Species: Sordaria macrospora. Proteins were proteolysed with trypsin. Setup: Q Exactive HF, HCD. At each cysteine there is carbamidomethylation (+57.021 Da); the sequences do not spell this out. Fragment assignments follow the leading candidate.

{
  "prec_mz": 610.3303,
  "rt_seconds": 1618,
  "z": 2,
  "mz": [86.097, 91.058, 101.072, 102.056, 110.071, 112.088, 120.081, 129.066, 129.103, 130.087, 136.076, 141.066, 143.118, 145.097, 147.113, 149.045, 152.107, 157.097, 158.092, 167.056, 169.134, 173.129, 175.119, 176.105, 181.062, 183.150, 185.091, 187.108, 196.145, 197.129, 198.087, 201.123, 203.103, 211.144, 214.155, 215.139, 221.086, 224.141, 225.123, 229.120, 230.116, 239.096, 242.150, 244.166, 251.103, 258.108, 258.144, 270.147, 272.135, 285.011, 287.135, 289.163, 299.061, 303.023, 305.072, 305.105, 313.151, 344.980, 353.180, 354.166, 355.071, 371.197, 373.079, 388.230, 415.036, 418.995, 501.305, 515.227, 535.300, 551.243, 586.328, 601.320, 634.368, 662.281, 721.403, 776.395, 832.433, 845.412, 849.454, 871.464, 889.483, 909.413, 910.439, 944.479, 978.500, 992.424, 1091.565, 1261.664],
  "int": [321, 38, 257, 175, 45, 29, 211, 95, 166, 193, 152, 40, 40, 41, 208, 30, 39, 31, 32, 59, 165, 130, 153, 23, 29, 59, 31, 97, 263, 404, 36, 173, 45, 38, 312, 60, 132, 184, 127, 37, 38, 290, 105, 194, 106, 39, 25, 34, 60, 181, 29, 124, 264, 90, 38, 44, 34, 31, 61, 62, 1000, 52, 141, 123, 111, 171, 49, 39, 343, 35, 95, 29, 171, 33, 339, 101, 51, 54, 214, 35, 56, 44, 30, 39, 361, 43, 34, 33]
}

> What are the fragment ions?
175.119 y(1) +R | 289.163 y(2) +N | 388.230 y(3) +V | 535.300 y(4) +F | 634.368 y(5) +V | 721.403 y(6) +S | 849.454 y(7) +Q | 978.500 y(8) +E | 242.150 b(2) +QL | 371.197 b(3) +E | 158.092 y(1)-NH3 | 272.135 y(2)-NH3 | 224.141 b(2)-H2O | 225.123 b(2)-NH3 | 353.180 b(3)-H2O | 354.166 b(3)-NH3 | 101.072 a(1) | 214.155 a(2) | 601.320 prec-H2O++ | 86.097 imm(L/I) | 102.056 imm(E) | 112.088 imm(R-NH3) | 120.081 imm(F)

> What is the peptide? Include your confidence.
QLEQSVFVNR
Match confidence: very high